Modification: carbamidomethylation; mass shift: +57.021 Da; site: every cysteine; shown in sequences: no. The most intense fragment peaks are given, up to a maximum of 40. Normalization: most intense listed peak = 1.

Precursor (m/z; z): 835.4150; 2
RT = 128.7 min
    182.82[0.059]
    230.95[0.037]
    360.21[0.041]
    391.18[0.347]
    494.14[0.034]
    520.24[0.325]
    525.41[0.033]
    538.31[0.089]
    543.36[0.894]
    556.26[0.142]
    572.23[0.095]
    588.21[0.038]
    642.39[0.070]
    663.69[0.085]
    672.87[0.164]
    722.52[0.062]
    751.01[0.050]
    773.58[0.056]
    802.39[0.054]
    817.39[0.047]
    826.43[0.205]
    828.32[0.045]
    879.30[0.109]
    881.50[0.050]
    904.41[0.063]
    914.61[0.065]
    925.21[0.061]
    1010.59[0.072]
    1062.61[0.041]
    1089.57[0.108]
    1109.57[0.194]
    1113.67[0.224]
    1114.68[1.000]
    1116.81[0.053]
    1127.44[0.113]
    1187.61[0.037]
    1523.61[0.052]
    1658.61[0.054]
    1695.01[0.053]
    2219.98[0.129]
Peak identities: y4 = 543.36; y5 = 642.39; y6 = 773.58; y9 = 1114.68; y11++ = 672.87; y12++ = 722.52; b5 = 556.26; b10 = 1127.44; y4-H2O = 525.41; y11-H2O++ = 663.69; b5-H2O = 538.31; b8-H2O = 879.30; b9-H2O = 1010.59; b10-H2O = 1109.57; p-H2O++ = 826.43
Suggested sequence: EPVTEPDEMVPLWK - confident, 99%
Modified residues: none | Chemical formula: C76H116N16O24S | Monoisotopic mass: 1668.8069 Da | Precursor error: +5.1 ppm | Share of listed intensity explained: 60% | Cleavages seen: 6 of 13 | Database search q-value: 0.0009 | Precursor neutral mass: 1668.815 Da | Order not shown by the fragments: E1-P2, T4-E5, P6-E8, P11-K14

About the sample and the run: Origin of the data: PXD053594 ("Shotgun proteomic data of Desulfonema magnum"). Derived from Desulfonema magnum str. Montpellier. Sample details: material: cells; medium: 4-hydroxybenzoate; extract: whole-cell lysate, in-solution tryptic digest (shotgun). The proteins were cleaved with trypsin. Instrument | Bruker Daltonics amaZon series. Fragment masses are of low resolution, good to about 0.5 m/z.